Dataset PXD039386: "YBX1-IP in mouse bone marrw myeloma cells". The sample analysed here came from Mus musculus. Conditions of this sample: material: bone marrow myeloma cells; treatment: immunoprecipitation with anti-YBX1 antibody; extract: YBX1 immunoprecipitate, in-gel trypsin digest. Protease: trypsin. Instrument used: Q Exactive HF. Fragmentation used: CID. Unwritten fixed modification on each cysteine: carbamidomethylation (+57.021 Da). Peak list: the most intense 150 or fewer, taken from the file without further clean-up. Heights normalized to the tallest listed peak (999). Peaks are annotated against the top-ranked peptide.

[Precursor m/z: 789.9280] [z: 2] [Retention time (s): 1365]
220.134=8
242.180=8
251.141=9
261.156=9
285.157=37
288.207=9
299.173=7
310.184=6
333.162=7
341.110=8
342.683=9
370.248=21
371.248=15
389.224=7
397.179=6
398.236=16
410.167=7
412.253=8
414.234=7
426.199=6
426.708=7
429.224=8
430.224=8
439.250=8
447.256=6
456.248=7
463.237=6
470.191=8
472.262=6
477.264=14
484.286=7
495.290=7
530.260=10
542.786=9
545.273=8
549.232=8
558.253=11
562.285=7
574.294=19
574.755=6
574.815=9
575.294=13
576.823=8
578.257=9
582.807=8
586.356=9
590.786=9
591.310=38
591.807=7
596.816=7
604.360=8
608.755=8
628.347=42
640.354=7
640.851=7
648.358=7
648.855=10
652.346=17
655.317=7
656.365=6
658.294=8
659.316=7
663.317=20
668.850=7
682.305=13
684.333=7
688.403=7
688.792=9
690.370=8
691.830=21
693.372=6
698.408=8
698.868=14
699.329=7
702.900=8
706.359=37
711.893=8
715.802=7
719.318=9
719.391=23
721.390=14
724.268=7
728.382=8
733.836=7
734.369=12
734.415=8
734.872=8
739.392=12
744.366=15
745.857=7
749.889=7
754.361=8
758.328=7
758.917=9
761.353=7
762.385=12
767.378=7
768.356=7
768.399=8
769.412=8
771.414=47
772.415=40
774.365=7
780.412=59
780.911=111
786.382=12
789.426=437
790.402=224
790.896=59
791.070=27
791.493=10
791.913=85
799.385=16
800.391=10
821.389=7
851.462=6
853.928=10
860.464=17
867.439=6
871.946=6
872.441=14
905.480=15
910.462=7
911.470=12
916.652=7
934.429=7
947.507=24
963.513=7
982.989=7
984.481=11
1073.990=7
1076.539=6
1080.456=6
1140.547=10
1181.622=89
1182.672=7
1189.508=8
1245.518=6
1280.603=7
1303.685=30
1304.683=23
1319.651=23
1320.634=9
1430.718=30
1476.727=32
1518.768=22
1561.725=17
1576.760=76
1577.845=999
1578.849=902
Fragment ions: y5 604.36, y6 +D 719.39, y8 +EV 947.51, y9(2+) +H 542.79, y10 +P 1181.62, y10(2+) 591.31, b3 +IGN 285.16, b4 +L 398.24, b5 +P 495.29, b8 +HEV 860.46, b12 1319.65, y5-18 586.36, y10-17(2+) 582.81, b7-17 744.37, prec-18(2+) 780.91, prec 1578.85, y10(2+) M+1 591.81
Likeliest peptide: IGNLPHEVDKSELK - 75%
Precursor neutral mass: 1577.841 Da